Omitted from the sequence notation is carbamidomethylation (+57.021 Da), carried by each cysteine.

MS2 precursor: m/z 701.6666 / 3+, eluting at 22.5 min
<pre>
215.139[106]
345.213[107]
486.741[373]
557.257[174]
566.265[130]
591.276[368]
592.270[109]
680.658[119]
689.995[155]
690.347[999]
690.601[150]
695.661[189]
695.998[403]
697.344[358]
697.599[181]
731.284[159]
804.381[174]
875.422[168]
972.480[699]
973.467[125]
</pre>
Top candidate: ELK[+114.0429]HHENEPANVDEATR
Conf.: highly likely
Other possibilities: none in contention
Molecular formula: C86H135N29O33 | Calculated mass: 2101.9777 Da | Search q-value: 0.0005 | From protein: Ribosomal biogenesis factor (Rbis, Q0VG62) | Protein positions: 76-92 | Protein's organism: Mus musculus | Precursor neutral mass: 2101.978 Da | Stretches of unproven order: E1-E8, D13-R17
What each peak is: 215.139: a2+, 486.741: y9++, 557.257: b8-H2O++, 566.265: b8++, 591.276: y5+, 690.347: y6+, 695.661: precursor-H2O+++, 695.998: precursor-NH3+++, 804.381: y7+, 875.422: y8+, 972.480: y9+

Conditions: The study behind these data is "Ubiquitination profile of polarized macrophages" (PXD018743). In terms of species, the sample is from Mus musculus. The sample: material: macrophages; treatment: vehicle (PBS); extract: K-ε-GG ubiquitin remnant peptide enrichment. The digest was prepared with trypsin. Instrument = Q Exactive; fragmentation = HCD.